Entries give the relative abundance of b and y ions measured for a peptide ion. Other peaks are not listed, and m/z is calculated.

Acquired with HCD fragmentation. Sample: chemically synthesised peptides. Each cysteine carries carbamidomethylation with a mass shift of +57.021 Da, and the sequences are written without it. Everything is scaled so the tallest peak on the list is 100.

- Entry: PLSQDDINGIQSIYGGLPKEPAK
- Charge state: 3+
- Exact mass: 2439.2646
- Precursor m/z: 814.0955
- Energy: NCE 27
#,mz,RA [%],Ion
1,147.113,17,y1
2,211.144,45,b2
3,218.150,3,y2
4,298.176,15,b3
5,315.203,52,y3
6,335.200,6,y6++
7,420.253,5,y8++
8,426.235,13,b4
9,444.245,8,y4
10,448.764,12,y9++
11,530.295,41,y10++
12,541.262,13,b5
13,586.837,7,y11++
14,630.353,15,y12++
15,656.289,20,b6
16,669.393,76,y6
17,694.383,17,y13++
18,769.373,22,b7
19,779.435,9,y15++
20,782.477,6,y7
21,836.457,13,y16++
22,839.499,19,y8
23,883.416,11,b8
24,892.999,9,y17++
25,896.520,83,y9
26,940.437,34,b9
27,950.512,11,y18++
28,1008.026,20,y19++
29,1053.521,32,b10
30,1059.583,100,y10
31,1063.542,17,b20++
32,1072.055,9,y20++
33,1115.571,67,y21++
34,1172.113,9,y22++
35,1181.580,7,b11
36,1259.699,21,y12
37,1268.612,12,b12
38,1381.696,5,b13
39,1387.758,11,y13

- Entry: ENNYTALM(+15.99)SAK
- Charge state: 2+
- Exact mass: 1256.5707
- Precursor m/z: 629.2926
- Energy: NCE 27
#,mz,RA [%],Ion
1,147.113,7,y1
2,218.150,3,y2
3,244.093,21,b2
4,305.182,12,y3
5,358.136,17,b3
6,450.728,2,y8++
7,452.217,20,y4
8,507.750,2,y9++
9,521.199,5,b4
10,565.301,32,y5
11,622.247,2,b5
12,636.339,56,y6
13,737.386,100,y7
14,900.450,29,y8
15,1014.492,23,y9

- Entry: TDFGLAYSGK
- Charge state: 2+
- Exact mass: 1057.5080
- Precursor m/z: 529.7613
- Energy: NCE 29
#,mz,RA [%],Ion
1,147.113,29,y1
2,204.134,11,y2
3,217.082,100,b2
4,291.166,20,y3
5,319.679,4,y6++
6,364.150,10,b3
7,421.172,9,b4
8,421.724,20,y8++
9,454.230,26,y4
10,525.267,58,y5
11,638.351,30,y6
12,695.372,100,y7
13,842.441,94,y8
14,957.468,16,y9

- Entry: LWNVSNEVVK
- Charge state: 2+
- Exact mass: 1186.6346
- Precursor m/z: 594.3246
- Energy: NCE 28
#,mz,RA [%],Ion
1,147.113,4,y1
2,246.181,4,y2
3,300.171,43,b2
4,345.250,3,y3
5,414.214,17,b3
6,444.743,1,y8++
7,474.292,2,y4
8,513.282,4,b4
9,537.783,7,y9++
10,588.335,5,y5
11,600.314,1,b5
12,675.367,39,y6
13,774.436,23,y7
14,843.400,1,b7
15,888.479,100,y8
16,942.468,1,b8
17,1041.536,1,b9
18,1074.558,7,y9

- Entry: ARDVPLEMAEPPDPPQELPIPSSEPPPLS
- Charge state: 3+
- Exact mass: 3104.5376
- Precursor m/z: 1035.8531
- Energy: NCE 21
#,mz,RA [%],Ion
1,316.187,5,y3
2,413.239,17,y4
3,442.241,3,b4
4,492.253,4,b9++
5,510.292,100,y5
6,711.340,4,b13++
7,781.420,5,b7
8,872.422,3,b16++
9,910.452,25,y9
10,912.461,4,b8
11,936.943,5,b17++
12,983.498,7,b9
13,993.485,15,b18++
14,1042.012,3,b19++
15,1098.554,17,b20++
16,1112.541,76,b10
17,1120.589,11,y11
18,1298.634,41,b24++
19,1347.160,6,b25++
20,1395.686,2,b26++
21,1421.673,15,b13
22,1500.755,2,b28++
23,1684.879,4,y16

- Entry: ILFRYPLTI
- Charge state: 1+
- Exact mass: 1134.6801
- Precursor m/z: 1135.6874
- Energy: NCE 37
#,mz,RA [%],Ion
1,227.175,54,b2
2,233.150,12,y2
3,443.286,16,y4
4,530.345,80,b4
5,693.408,19,b5
6,909.519,9,y7
7,1022.603,100,y8

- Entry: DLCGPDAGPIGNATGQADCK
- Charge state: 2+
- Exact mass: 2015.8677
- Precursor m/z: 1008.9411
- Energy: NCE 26
#,mz,RA [%],Ion
1,147.113,5,y1
2,229.118,5,b2
3,307.143,32,y2
4,389.149,18,b3
5,422.170,27,y3
6,446.170,10,b4
7,493.208,35,y4
8,543.223,3,b5
9,616.290,1,y12++
10,621.266,10,y5
11,644.801,2,y13++
12,658.250,10,b6
13,678.288,43,y6
14,680.320,3,y14++
15,729.287,62,b7
16,779.335,40,y7
17,786.360,65,y16++
18,814.870,94,y17++
19,850.372,25,y8
20,883.361,2,b9
21,894.886,100,y18++
22,951.428,6,y19++
23,964.415,16,y9
24,996.445,32,b10
25,1021.437,82,y10
26,1053.467,6,b11
27,1134.521,4,y11
28,1167.510,9,b12
29,1231.574,61,y12
30,1238.547,12,b13
31,1288.595,96,y13
32,1339.595,8,b14
33,1359.632,20,y14
34,1474.659,2,y15
35,1524.675,4,b16
36,1571.712,8,y16
37,1595.712,4,b17
38,1628.733,9,y17
39,1710.739,1,b18

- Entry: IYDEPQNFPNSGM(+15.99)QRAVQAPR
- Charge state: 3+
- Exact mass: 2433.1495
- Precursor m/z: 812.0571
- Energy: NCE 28
#,mz,RA [%],Ion
1,175.119,1,y1
2,277.155,14,b2
3,392.182,22,b3
4,521.224,12,b4
5,565.298,2,y10++
6,608.814,2,y11++
7,665.836,2,y12++
8,714.362,70,y13++
9,746.336,1,b6
10,787.896,23,y14++
11,844.918,28,y15++
12,860.378,2,b7
13,908.947,11,y16++
14,957.474,100,y17++
15,1007.447,5,b8
16,1021.995,11,y18++
17,1079.508,34,y19++
18,1161.040,6,y20++

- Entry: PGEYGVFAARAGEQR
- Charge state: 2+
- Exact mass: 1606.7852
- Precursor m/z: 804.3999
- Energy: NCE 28
#,mz,RA [%],Ion
1,175.119,36,y1
2,284.124,19,b3
3,303.178,100,y2
4,560.279,13,y5
5,560.283,13,b11++
6,603.277,16,b6
7,662.841,69,y12++
8,750.346,13,b7
9,1048.521,7,b10
10,1176.580,8,b12
11,1305.622,75,b13
12,1433.681,13,b14